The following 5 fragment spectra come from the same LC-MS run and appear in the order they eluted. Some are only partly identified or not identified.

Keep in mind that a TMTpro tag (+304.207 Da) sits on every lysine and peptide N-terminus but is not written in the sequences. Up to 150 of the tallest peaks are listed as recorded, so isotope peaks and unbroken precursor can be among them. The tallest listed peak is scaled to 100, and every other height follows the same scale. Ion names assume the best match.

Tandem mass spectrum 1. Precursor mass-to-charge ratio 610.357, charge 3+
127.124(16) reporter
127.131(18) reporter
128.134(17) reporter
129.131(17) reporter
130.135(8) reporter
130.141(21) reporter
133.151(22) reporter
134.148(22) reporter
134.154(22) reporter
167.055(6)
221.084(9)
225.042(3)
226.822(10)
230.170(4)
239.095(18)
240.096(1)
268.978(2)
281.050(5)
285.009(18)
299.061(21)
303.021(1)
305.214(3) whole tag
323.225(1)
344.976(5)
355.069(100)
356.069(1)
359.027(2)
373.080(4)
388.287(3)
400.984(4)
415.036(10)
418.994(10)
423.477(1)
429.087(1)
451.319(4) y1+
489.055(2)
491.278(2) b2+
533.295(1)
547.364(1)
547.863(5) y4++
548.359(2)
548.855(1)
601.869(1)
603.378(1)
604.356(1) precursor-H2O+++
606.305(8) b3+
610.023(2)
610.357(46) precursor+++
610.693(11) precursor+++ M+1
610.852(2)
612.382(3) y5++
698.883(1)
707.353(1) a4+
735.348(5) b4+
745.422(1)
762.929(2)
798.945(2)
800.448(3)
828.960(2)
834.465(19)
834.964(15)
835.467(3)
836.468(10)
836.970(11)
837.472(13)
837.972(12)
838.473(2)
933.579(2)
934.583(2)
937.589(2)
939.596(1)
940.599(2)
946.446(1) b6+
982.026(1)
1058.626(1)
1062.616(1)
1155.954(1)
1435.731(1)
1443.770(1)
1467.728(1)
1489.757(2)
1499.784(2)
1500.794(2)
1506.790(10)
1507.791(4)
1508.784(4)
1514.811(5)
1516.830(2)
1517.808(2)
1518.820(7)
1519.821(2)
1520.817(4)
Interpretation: GEDQ(deam)PNKK
Certainty: 75%
Neutral mass: 1828.049 Da

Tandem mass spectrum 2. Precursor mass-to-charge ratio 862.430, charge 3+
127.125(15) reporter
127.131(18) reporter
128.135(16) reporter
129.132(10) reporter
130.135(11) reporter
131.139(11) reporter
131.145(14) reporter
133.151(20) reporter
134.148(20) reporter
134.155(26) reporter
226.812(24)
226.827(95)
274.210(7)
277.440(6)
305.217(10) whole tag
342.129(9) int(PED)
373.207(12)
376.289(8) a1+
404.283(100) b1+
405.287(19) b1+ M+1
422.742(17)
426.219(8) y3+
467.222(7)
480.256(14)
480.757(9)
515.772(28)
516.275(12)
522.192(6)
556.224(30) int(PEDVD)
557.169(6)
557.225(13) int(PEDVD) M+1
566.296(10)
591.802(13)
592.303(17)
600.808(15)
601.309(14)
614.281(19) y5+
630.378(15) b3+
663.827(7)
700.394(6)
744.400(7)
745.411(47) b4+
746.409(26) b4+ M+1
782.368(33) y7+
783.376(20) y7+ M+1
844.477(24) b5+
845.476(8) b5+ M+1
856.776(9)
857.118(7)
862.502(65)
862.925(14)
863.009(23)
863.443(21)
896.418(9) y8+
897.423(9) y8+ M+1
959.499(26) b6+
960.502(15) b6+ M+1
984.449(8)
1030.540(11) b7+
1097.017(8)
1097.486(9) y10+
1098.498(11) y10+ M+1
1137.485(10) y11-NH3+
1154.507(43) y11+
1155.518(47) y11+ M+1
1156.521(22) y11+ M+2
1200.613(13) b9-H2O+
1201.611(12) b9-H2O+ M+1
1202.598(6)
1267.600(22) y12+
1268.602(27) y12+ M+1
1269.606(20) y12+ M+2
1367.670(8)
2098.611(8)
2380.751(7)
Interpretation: VPEDVDATSVIGNSNPAGMHNR as its M+1 isotope
Certainty: 99%
Mods: only the fixed ones; Theoretical neutral mass: 2583.2672 Da; Neutral mass: 2584.268 Da (M+1 peak)

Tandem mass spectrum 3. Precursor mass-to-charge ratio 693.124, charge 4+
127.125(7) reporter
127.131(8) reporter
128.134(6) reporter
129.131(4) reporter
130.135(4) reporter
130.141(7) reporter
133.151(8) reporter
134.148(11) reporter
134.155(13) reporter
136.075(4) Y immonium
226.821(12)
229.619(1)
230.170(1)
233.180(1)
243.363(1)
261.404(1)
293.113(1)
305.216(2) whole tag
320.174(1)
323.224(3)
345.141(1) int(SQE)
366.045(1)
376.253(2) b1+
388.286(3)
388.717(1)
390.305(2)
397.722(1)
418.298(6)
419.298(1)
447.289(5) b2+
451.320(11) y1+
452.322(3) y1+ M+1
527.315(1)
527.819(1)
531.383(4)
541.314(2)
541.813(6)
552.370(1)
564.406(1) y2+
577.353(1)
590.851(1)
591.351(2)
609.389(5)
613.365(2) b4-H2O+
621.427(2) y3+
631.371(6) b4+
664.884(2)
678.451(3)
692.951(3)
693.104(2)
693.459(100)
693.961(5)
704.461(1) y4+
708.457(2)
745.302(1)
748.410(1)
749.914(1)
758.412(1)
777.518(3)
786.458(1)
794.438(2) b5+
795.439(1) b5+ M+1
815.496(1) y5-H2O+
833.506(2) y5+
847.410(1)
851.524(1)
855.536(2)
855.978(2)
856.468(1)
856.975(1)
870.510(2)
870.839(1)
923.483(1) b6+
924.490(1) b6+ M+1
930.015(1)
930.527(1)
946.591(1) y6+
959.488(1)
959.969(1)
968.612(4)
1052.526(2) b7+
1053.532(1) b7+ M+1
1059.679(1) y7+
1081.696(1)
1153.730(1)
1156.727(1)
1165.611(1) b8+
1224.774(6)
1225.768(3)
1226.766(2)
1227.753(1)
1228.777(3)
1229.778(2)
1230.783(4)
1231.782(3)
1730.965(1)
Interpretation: AAPSYEELSNSQELLET(-h2o)GIK
Certainty: 80%
Close rivals: AAPSYEELSNSQELLE(-h2o)TGIK (10%)
These differ only in where the modification sits.
Neutral mass: 2768.467 Da

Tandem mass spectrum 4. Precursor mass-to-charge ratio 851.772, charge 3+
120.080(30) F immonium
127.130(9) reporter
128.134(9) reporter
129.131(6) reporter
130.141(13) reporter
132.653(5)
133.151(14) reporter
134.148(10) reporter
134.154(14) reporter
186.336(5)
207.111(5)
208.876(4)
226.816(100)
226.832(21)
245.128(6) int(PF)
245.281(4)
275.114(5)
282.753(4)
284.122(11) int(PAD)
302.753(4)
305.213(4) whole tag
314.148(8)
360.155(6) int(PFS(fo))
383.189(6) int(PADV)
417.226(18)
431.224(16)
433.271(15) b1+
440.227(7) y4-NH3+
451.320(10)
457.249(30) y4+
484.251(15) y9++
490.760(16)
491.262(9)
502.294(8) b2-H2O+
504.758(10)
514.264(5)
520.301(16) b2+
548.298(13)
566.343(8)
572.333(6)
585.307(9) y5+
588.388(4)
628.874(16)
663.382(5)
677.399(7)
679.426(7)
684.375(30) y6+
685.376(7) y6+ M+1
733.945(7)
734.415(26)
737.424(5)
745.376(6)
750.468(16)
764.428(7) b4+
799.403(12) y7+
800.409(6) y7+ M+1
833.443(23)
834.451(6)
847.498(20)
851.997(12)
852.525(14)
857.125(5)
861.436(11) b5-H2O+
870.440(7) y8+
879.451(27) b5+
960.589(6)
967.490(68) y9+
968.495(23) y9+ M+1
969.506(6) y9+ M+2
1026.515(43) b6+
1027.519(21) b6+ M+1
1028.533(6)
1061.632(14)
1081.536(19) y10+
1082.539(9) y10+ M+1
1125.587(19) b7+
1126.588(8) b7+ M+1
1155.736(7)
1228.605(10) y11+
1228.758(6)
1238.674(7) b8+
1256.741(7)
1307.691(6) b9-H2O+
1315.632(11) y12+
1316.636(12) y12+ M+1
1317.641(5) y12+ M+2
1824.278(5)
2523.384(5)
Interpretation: QSPFS(fo)FVLSFNPADVQPNAR
Certainty: 90%
Mods: formylation on S5; Theoretical neutral mass: 2552.2984 Da; Neutral mass: 2552.294 Da

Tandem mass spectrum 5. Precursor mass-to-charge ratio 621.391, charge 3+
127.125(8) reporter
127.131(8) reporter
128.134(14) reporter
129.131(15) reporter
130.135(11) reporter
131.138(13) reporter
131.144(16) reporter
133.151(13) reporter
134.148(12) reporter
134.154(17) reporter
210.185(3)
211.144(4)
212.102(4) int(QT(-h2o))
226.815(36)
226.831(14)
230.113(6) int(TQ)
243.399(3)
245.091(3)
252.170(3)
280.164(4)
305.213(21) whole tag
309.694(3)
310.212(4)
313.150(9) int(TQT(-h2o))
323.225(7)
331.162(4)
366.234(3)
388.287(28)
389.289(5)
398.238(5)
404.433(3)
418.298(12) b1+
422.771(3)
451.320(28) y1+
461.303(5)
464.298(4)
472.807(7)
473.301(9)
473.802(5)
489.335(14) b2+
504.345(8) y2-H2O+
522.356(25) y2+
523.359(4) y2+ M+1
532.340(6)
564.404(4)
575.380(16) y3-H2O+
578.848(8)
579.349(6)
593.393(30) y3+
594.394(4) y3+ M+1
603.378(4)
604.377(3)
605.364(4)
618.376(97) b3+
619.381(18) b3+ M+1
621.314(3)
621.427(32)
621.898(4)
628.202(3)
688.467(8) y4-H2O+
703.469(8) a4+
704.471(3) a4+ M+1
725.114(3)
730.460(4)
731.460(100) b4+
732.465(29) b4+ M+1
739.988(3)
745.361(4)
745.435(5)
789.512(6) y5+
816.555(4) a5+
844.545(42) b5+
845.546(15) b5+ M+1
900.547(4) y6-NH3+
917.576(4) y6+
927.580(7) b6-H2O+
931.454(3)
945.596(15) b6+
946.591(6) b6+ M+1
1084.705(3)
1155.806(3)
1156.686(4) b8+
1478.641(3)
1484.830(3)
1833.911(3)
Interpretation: LAELITQT(-h2o)LAAK
Certainty: 85%
Mods: dehydration on T8; Theoretical neutral mass: 1861.1534 Da; Neutral mass: 1861.151 Da

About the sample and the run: Protein digestion was performed with trypsin. The instrument was Orbitrap Fusion Lumos.